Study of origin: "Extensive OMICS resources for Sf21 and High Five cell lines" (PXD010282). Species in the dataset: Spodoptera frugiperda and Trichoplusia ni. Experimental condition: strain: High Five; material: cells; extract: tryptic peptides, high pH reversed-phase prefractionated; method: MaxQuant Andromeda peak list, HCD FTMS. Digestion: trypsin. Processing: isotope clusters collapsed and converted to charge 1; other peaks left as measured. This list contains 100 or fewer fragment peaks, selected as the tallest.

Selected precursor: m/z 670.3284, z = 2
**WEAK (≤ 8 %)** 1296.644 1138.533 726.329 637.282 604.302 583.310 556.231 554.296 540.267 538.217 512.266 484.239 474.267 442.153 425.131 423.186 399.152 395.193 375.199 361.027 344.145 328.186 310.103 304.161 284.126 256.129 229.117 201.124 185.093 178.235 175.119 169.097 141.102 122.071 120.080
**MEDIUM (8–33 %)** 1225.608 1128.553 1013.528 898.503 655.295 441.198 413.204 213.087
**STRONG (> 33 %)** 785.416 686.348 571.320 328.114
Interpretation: (carb)-APDDLVDPVAER, 75% or anything else, 25%
Observed mass: 1338.642 Da
Interpreted peaks:
* 175.12 = y1
* 304.16 = y2
* 375.20 = y3
* 474.27 = y4
* 571.32 = y5
* 686.35 = y6
* 785.42 = y7
* 898.50 = y8
* 1013.53 = y9
* 1128.55 = y10
* 1225.61 = y11
* 442.15 = b4
* 554.30 = y5-NH3
* 604.30 = y11-H2O²⁺
* 185.09 = internal PD-CO
* 201.12 = internal DL-CO
* 213.09 = internal PD
* 229.12 = internal DL
* 328.11 = internal PDD
* 328.19 = internal DLV
* 344.15 = internal DDL
* 441.20 = internal PDDL
* 540.27 = internal PDDLV
* 655.30 = internal PDDLVD